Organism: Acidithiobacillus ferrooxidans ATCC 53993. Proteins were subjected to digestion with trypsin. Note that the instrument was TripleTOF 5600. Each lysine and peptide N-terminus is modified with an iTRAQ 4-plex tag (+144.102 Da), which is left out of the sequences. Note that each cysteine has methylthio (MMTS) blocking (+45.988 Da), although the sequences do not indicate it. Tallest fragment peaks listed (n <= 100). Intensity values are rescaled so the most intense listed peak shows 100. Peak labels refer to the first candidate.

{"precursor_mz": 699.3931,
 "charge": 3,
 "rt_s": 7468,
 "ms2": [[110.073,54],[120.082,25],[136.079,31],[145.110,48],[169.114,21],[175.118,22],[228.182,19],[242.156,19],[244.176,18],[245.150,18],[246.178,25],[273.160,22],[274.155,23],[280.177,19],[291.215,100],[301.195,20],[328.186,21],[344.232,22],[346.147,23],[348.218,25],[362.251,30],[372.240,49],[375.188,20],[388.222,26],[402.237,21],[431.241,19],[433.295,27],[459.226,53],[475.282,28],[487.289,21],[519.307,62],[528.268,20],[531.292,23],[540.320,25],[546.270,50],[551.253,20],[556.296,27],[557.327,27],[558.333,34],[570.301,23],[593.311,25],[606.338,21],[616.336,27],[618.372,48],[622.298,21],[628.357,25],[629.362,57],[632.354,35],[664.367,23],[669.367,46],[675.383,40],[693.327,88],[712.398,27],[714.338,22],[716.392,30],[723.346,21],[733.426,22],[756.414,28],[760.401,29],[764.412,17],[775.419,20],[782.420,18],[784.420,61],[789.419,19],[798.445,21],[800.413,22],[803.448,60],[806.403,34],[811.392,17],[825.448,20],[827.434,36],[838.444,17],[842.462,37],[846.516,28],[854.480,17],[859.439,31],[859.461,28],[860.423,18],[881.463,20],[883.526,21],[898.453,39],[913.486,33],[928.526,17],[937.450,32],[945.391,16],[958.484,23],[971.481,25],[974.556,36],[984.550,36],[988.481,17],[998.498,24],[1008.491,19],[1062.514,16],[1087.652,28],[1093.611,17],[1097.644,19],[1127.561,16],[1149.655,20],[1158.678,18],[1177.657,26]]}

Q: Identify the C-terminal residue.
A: R (arginine).

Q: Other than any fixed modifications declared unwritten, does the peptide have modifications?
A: Modifications to report: none.

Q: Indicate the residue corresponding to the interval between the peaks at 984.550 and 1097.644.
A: The spacing comes out at 113.094. That corresponds to leucine or isoleucine (L/I), residue mass 113.084.

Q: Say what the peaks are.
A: y1 175.12, y5 558.33, y6 629.36, y11 984.55, y12 1097.64, b3 372.24, b4 519.31, b5 618.37, b6 675.38, b7 803.45, y9-NH3 825.45, y18-NH3++ 854.48, imm(F) 120.08, whole tag 145.11

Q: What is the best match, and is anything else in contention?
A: {"AGVFVGQPVLAAGGVAGQVVR": "99%"}

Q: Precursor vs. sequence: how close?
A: Calc. m/z 699.4081, error -21.4 ppm.

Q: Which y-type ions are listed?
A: y1, y5, y6, y11 and y12.

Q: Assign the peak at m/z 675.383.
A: Assignment for m/z 675.383: b6, i.e. the first 6 residues (AGVFVG), charge 1+.

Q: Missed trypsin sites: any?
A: None.